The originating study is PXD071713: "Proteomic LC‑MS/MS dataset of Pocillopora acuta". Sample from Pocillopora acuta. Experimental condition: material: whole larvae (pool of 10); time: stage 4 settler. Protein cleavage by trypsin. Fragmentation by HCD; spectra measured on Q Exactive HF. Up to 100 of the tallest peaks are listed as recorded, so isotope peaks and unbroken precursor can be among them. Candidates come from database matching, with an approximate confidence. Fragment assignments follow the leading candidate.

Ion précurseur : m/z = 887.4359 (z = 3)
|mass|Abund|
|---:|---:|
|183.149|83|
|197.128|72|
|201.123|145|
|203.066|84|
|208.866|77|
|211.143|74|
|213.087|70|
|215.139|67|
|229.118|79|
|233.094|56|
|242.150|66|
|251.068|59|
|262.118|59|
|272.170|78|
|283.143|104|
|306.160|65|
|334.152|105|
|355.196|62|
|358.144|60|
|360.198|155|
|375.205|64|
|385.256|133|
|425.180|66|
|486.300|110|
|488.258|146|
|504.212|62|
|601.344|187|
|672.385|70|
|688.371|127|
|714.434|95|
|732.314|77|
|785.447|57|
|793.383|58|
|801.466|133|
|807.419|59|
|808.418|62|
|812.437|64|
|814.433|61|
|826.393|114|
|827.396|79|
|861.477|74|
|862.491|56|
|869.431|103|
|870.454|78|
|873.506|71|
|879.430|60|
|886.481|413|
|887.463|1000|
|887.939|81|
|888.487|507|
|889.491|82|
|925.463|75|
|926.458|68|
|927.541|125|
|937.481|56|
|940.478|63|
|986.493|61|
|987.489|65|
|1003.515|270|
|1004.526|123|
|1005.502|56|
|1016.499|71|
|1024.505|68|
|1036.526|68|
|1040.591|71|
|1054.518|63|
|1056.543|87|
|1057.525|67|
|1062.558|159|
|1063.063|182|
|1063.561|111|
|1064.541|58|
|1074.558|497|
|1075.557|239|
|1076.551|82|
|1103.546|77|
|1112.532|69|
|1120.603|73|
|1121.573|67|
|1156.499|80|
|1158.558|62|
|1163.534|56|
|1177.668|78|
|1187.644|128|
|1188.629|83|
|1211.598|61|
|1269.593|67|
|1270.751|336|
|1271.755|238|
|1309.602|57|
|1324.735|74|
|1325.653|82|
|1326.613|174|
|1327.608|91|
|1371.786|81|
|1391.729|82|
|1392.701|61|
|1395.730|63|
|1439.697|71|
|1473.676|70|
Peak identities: y3 +GQR (360.198) | y4 +Q (488.258) | y5 +L (601.344) | y6 +L (714.434) | y7 +S (801.466) | y9 +DS (1003.515) | y10 +A (1074.558) | y11 +I (1187.644) | y13 +GF (1391.729) | b3 +YFN (425.180) | b9 (1156.499) | b10 +L (1269.593) | b11 +G (1326.613) | b12 +F (1473.676) | y9-NH3 (986.493) | y10-H2O (1056.543) | y10-NH3 (1057.525) | b11-NH3 (1309.602) | a2 (283.143) | PDYQ internal (504.212) | y9-NH3 13C (987.489) | y9 13C (1004.526) | y10 13C (1075.557) | y10 13C2 (1076.551) | b11 13C (1327.608)
Possible identities: {"YFNPDYQIDLGFIADSSLLQGQR": "confident"}
Modifications: none; Monoisotopic mass: 2659.2918 Da; Observed mass: 2659.286 Da